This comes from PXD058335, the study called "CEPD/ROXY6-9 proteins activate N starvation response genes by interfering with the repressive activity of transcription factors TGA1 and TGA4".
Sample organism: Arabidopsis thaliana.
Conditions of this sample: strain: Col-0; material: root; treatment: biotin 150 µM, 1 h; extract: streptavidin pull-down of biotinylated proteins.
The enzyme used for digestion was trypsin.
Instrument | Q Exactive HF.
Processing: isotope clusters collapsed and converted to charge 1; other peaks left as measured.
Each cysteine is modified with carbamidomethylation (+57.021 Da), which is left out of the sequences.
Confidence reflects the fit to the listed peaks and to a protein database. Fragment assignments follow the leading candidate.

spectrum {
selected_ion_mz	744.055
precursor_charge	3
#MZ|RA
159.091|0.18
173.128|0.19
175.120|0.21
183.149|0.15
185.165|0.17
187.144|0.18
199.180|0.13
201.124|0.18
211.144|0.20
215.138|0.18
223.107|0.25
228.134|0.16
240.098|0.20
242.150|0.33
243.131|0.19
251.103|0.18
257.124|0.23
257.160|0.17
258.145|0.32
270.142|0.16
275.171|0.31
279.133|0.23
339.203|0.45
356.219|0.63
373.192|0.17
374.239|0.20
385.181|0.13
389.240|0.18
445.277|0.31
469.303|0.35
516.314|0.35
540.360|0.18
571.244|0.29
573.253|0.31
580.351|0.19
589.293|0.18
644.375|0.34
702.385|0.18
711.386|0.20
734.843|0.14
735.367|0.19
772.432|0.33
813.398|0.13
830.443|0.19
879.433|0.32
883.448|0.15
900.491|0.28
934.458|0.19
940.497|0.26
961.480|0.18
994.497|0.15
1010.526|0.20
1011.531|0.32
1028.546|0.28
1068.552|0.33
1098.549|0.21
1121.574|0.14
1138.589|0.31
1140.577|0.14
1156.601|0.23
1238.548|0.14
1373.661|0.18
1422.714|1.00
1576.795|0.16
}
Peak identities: 223.107: a2 | 242.150: int. AAV | 251.103: b2 | 257.160: y2-H2O | 258.145: y2-NH3 | 275.171: y2 | 339.203: int. PLQ | 373.192: int. LQM | 374.239: y3 | 385.181: int. QQQ | 445.277: y4 | 516.314: y5 | 589.293: b5 | 644.375: y6 | 702.385: b6 | 711.386: int. PLQLQM | 772.432: y7 | 830.443: b7 | 900.491: y8 | 961.480: b8 | 1011.531: y9-NH3 | 1028.546: y9 | 1156.601: y10
Top hit: YSPLQLQMLQQQQQAAVQK
ID confidence: high, 90%
Alternative assignments: nothing close
Calculated mass: 2229.1576 Da
Intensity explained: 38%
Observed mass: 2229.143 Da
Stretches of unproven order: Y1-S2, P3-Q5, Q18-K19